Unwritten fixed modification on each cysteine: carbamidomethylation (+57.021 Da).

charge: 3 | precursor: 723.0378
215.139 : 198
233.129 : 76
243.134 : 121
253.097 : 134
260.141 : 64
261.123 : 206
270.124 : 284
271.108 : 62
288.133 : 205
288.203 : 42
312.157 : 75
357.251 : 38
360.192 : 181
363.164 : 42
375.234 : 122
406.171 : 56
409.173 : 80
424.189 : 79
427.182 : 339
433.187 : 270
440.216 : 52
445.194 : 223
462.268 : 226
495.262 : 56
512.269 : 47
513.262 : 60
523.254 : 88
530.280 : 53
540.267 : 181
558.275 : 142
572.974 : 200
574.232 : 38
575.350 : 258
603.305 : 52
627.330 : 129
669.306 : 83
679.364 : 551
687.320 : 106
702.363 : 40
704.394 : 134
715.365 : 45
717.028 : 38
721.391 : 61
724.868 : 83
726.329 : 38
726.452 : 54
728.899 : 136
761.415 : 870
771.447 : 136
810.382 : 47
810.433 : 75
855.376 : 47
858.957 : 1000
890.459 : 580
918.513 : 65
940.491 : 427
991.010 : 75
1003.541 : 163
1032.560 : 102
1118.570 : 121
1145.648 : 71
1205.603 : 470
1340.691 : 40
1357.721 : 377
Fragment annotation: {"y3 +PLK": 357.251, "y7": 771.447, "y8 +F": 918.513, "y9 +N": 1032.560, "y10 +I": 1145.648, "y12 +PD": 1357.721, "y12^2+": 679.364, "y13^2+ +V": 728.899, "y14^2+ +Y": 810.433, "y15^2+ +P": 858.957, "y15^3+": 572.974, "y16^2+ +Y": 940.491, "y16^3+": 627.330, "y17^2+ +T": 991.010, "b2 +WT": 288.133, "b6": 810.382, "y12-17": 1340.691, "b2-18": 270.124, "b3-18": 433.187, "a2": 260.141, "parent-18^3+": 717.028, "internal VPD": 312.157, "internal PYV": 360.192, "internal NFSG": 406.171, "internal YPY": 424.189, "internal PDIN": 440.216, "internal YPYV": 523.254}
Match: WTYPYVPDINFSGNRPLK - near certain
Molecular formula: C103H147N25O27 | Monoisotopic mass: 2166.0898 Da | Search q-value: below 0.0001 | Measured neutral mass: 2166.092 Da | Order not fixed by the main ion series: P7-D8, S12-R15, P16-K18

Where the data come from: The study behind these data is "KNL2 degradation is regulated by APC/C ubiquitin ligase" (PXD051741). Taxonomy: Arabidopsis thaliana. Recorded for this sample: extract: IgG bead affinity purification, in-gel tryptic digest. The digest was prepared with trypsin. The spectra were recorded on maXis.